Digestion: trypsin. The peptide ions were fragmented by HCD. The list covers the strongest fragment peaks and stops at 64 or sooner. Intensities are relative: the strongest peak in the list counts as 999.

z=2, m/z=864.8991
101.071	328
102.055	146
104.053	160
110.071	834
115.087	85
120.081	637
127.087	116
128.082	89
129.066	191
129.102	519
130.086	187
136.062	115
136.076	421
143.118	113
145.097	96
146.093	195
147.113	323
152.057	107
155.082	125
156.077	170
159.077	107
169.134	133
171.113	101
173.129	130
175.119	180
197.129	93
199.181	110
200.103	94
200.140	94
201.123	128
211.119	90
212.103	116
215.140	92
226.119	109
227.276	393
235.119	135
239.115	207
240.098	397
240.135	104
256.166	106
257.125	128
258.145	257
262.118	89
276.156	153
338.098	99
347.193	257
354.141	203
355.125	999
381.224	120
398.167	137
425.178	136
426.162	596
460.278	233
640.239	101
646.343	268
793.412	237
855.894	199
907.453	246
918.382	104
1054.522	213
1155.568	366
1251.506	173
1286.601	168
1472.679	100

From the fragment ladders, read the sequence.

In neutral form, the 2+ precursor at m/z 864.8991 has a mass of 1727.784 Da.

Take water plus a proton (19.018) as the start and read the y series from the C-terminus:
y1 147.113: +128.095 = K
y2 276.156: +129.043 = E
y3 347.193: +71.037 = A
y4 460.278: +113.085 = L/I
y 646.343: +186.065 = possibly W, or A + D, or E + G
y 793.412: +147.069 = F
y 907.453: +114.041 = N
y 1054.522: +147.069 = F
y 1155.568: +101.046 = T
y 1286.601: +131.033 = M
y 1472.679: +186.078 = possibly W, or A + D, or E + G
Last y ion to whole peptide (MH+): 256.11 = a mass that would fit Q + Q

Putting the steps together: <256.11><186.078>MTFNF<186.065>LAEK. This is not a full sequence. I and L are not distinguished.

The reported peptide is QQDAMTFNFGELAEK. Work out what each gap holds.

QQ accounts for the 256.11 gap (calc. 256.117).
DA accounts for the 186.078 gap (calc. 186.064).
GE accounts for the 186.065 gap (calc. 186.064).
Whole peptide: calculated 1727.782 Da, measured 1727.784.

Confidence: very strong
Peak assignments: 101.071: a1; 102.055: imm. E; 104.053: imm. M; 120.081: imm. F; 129.102: y1-H2O; 130.086: y1-NH3; 147.113: y1; 239.115: b2-H2O; 240.098: b2-NH3; 257.125: b2; 258.145: y2-H2O; 262.118: internal FN; 276.156: y2; 347.193: y3; 354.141: b3-H2O; 355.125: b3-NH3; 425.178: b4-H2O; 426.162: b4-NH3; 460.278: y4; 646.343: y6; 793.412: y7; 855.894: precursor-H2O(2+); 907.453: y8; 918.382: b8-H2O; 1054.522: y9; 1155.568: y10; 1251.506: b11-H2O; 1286.601: y11; 1472.679: y13